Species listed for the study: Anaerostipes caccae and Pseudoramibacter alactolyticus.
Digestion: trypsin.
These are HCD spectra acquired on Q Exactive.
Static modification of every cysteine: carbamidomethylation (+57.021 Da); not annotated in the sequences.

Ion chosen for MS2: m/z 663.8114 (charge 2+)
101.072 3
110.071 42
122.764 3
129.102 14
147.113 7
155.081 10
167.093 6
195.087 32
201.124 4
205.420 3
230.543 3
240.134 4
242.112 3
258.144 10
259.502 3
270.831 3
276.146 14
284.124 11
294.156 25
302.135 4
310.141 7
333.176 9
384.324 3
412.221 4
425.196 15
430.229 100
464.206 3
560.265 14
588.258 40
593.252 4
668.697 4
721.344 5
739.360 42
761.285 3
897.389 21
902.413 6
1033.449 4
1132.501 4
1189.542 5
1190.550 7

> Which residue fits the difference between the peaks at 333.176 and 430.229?
Difference 97.053, in line with proline (P) (residue mass 97.053).

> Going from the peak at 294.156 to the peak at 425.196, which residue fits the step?
Peak-to-peak difference 131.040; matches methionine (M), residue mass 131.040.

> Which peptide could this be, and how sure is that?
HGVMYPPDPGEK (confidence 99%)

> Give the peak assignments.
y4 (430.229), y7 (739.360), immonium H (110.071), b5 (588.258), b2 (195.087), b3 (294.156), b8 (897.389), b4 (425.196), b3-H2O (276.146), a5 (560.265), y1-H2O (129.102), PGE internal (284.124), PG internal (155.081), y2-H2O (258.144), y3 (333.176), y1 (147.113), y11 isotope (1190.550), PPD internal (310.141), a2 (167.093), y11 (1189.542), y7-H2O (721.344), y4-H2O (412.221), PPDPGE internal (593.252)